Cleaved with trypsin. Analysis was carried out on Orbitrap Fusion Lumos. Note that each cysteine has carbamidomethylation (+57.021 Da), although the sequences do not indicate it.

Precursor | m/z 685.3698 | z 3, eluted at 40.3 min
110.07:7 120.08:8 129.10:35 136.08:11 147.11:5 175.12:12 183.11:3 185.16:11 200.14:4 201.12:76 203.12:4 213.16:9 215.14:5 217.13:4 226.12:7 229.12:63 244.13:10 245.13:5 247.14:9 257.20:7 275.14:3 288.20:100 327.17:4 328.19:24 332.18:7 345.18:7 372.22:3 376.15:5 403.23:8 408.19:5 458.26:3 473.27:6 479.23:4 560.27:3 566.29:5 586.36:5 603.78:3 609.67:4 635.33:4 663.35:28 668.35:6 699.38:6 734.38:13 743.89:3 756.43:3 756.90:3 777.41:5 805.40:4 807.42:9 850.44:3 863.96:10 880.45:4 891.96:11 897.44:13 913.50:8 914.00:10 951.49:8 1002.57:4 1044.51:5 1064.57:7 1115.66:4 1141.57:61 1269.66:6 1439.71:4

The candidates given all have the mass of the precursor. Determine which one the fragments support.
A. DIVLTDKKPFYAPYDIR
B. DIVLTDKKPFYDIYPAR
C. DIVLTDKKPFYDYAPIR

Final answer: A, DIVLTDKKPFYAPYDIR. Match counts for b and y ions: 19 for A, 14 for B and 15 for C.

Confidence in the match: very strong
What each peak is: 175.12 = y1, 288.20 = y2, 403.23 = y3, 566.29 = y4, 663.35 = y5, 332.18 = y5++, 734.38 = y6, 897.44 = y7, 1044.51 = y8, 1141.57 = y9, 1269.66 = y10, 635.33 = y10++, 699.38 = y11++, 756.90 = y12++, 807.42 = y13++, 863.96 = y14++, 913.50 = y15++, 229.12 = b2, 328.19 = b3, 275.14 = y4-NH3++, 201.12 = a2, 185.16 = internal-IV-CO, 213.16 = internal-IV, 215.14 = internal-LT, 217.13 = internal-PF-CO, 244.13 = internal-DK, 245.13 = internal-PF, 257.20 = internal-KK, 327.17 = internal-TDK-H2O, 345.18 = internal-TDK, 372.22 = internal-DKK, 376.15 = internal-PYD, 408.19 = internal-PFY, 458.26 = internal-LTDK, 473.27 = internal-TDKK, 479.23 = internal-PFYA, 120.08 = F immonium, 136.08 = Y immonium, 914.00 = y15++ M+1